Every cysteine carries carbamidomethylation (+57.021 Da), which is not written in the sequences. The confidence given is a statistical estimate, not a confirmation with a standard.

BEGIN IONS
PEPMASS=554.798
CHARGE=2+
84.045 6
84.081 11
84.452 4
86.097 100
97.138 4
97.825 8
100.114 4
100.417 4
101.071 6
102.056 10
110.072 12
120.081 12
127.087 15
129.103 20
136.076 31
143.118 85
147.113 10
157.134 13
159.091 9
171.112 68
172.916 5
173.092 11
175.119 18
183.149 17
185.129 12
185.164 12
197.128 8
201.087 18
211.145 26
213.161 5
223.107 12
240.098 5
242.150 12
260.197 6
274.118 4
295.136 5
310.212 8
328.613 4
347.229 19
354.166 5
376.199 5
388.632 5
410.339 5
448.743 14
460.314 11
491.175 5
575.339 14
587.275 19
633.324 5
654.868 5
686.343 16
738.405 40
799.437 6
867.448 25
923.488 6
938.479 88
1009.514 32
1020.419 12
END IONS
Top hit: VAAEYDLSLK
Chance of being right: 99%
Could also be: none
PTMs: none
Molecular formula: C50H81N11O17
Monoisotopic mass: 1107.5812 Da
Backbone bonds with an ion: 9 of 9
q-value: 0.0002
Protein: UDP-2-acetamido-2-deoxy-3-oxo-D-glucuronate aminotransferase (wbpE, Q9HZ76)
Protein's organism: Pseudomonas aeruginosa
Fragment matches:
imm E-H2O 84.045
imm K-NH3 84.081
imm L/I 86.097
imm E 102.056
y1-H2O 129.103
imm Y 136.076
a2 143.118
y1 147.113
b2 171.112
internal-AE-CO 173.092
internal-AE 201.087
b3 242.150
y2 260.197
y3 347.229
y4 460.314
y5 575.339
y6 738.405
y7 867.448
y8 938.479
y9 1009.514

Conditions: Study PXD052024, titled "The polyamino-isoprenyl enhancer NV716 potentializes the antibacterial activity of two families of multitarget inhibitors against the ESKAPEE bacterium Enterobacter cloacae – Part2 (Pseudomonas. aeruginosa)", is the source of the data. Sampled organism(s): Pseudomonas aeruginosa BWHPSA046. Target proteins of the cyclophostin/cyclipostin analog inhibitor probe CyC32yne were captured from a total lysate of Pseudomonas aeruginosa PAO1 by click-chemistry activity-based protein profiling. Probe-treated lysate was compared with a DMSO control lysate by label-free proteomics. Sample conditions: strain: PAO1; material: total cell lysate; extract: streptavidin enrichment of desthiobiotin-clicked proteins. Protein digestion was performed with trypsin. The instrument in this experiment was Q Exactive Plus. Peaks come from MaxQuant's processed lists, in which most multiply charged fragments are given as 1+.